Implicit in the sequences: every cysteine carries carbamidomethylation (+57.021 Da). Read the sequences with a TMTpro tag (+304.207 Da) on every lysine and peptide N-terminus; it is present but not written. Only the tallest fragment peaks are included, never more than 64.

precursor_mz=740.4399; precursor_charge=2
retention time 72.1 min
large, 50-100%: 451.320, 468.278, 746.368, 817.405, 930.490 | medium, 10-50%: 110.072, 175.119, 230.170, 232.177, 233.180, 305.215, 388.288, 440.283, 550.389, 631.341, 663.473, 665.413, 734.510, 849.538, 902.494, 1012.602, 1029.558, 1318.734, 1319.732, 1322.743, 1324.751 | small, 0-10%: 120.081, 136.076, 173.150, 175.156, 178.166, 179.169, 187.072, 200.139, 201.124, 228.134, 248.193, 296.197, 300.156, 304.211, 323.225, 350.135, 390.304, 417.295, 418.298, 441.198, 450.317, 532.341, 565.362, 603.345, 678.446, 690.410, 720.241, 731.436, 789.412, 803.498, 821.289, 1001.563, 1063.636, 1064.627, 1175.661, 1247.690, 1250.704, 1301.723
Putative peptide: YYDALVK
Match confidence: 99%
Next best: none found
PTMs: only the fixed ones
Chemical formula: C58[13C]14H112N10[15N]4O18
Monoisotopic mass: 1478.8630 Da
Precursor error: +1.5 ppm
Intensity explained: 65%
Backbone bonds with an ion: 6 of 6
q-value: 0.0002
Protein match: Ras GTPase-activating-like protein IQGAP2 (IQGAP2, Q13576)
Position in protein: 579-585
Protein's organism: Homo sapiens
Precursor neutral mass: 1478.865 Da
Order not shown by the fragments: none
Annotated peaks:
451.32 y1
550.39 y2
663.47 y3
734.51 y4
849.54 y5
1012.60 y6
468.28 b1
631.34 b2
746.37 b3
817.41 b4
930.49 b5
1029.56 b6
440.28 a1
603.35 a2
789.41 a4
902.49 a5
1001.56 a6
731.44 precursor-18^2
187.07 int DA
300.16 int DAL
350.14 int YDA
136.08 imm Y
305.22 intact tag

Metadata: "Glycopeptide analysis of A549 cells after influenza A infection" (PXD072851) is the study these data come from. Protease used: trypsin. The method of fragmentation was HCD.